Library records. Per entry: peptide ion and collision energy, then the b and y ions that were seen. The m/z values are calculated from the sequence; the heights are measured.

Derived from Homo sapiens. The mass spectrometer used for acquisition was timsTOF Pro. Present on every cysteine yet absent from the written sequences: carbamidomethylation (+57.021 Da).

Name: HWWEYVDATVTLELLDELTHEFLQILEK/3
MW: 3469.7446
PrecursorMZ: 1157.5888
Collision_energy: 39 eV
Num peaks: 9
324.146 71 b2
502.324 65 y4
510.225 47 b3
630.382 67 y5
639.267 45 b4
750.409 100 y12++
901.399 30 b6
1285.684 46 y22++
1574.310 43 y26++

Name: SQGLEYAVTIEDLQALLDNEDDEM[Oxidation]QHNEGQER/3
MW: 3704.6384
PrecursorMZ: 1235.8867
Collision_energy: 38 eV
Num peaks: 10
515.246 56 b5
678.309 20 b6
732.327 61 y6
749.346 69 b7
848.415 100 b8
949.463 65 b9
1044.432 83 y17++
1062.547 65 b10
1144.480 64 y9
1273.523 96 y10

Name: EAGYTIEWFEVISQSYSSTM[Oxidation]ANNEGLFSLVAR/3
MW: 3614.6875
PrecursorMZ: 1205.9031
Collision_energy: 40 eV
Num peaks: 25
246.156 68 y2
345.224 84 y3
458.309 100 y4
522.219 52 b5
545.341 81 y5
635.304 45 b6
692.409 56 y6
764.346 30 b7
769.885 35 y14++
805.493 51 y7
813.401 38 y15++
856.917 51 y16++
862.515 32 y8
938.449 69 y17++
950.425 54 b8
981.965 73 y18++
991.557 46 y9
1089.510 32 y20++
1146.052 41 y21++
1195.586 44 y22++
1219.643 48 y11
1325.605 35 b11
1333.642 41 y24++
1426.682 76 y25++
1438.689 35 b12

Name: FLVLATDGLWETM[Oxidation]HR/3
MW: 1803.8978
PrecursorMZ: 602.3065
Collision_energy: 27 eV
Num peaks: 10
360.228 54 b3
473.312 30 b4
560.261 89 y4
580.761 57 y9++
666.804 63 y11++
723.346 40 y12++
772.880 100 y13++
829.422 50 y14++
875.383 74 y6
988.467 52 y7

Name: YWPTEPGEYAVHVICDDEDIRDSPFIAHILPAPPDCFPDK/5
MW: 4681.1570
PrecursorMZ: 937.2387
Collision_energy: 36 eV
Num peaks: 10
350.150 100 b2
359.193 55 y3
628.803 51 y11++
666.292 40 y5
677.293 26 b5
753.874 89 y13++
975.424 16 y8
1046.461 55 y9
1123.473 57 b9
1143.514 55 y10

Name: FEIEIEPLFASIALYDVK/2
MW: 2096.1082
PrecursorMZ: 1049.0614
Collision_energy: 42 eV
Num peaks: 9
361.208 100 y3
519.245 49 b4
632.329 66 b5
637.356 76 y5
708.393 84 y6
761.372 27 b6
979.546 77 y9
1189.614 84 b10
1336.751 64 y12

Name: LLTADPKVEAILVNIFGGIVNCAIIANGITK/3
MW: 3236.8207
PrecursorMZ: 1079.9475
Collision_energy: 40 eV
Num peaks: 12
418.266 56 y4
603.346 63 y6
632.879 73 b12++
682.413 72 b13++
716.430 22 y7
739.435 80 b7
795.977 45 b15++
869.511 100 b16++
880.990 59 y17++
898.022 49 b17++
1273.693 50 y12
1443.799 47 y14

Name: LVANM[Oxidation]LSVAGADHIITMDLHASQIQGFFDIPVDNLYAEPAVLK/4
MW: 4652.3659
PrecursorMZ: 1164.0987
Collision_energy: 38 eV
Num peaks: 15
213.160 52 b2
359.265 56 y3
502.295 63 y9++
527.355 61 y5
656.398 67 y6
714.890 50 y13++
727.435 48 y7
761.408 65 b15++
771.432 100 y14++
890.498 39 y8
1232.642 14 y22++
1259.643 37 b24++
1323.673 34 b25++
1331.721 54 y12
1428.773 50 y13

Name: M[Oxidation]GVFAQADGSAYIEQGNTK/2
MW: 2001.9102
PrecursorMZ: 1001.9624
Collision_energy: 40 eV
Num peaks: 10
304.133 98 b3
419.225 87 y4
522.238 25 b5
547.283 57 y5
650.297 42 b6
676.326 88 y6
721.334 64 b7
836.361 100 b8
980.414 55 b10
1167.564 59 y11

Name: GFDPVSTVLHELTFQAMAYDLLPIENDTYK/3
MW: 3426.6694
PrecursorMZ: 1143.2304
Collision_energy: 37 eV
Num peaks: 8
526.251 61 y4
769.336 45 y6
937.461 74 b17++
979.473 46 y8
1092.557 55 y9
1112.025 100 b20++
1205.641 67 y10
1225.109 68 b22++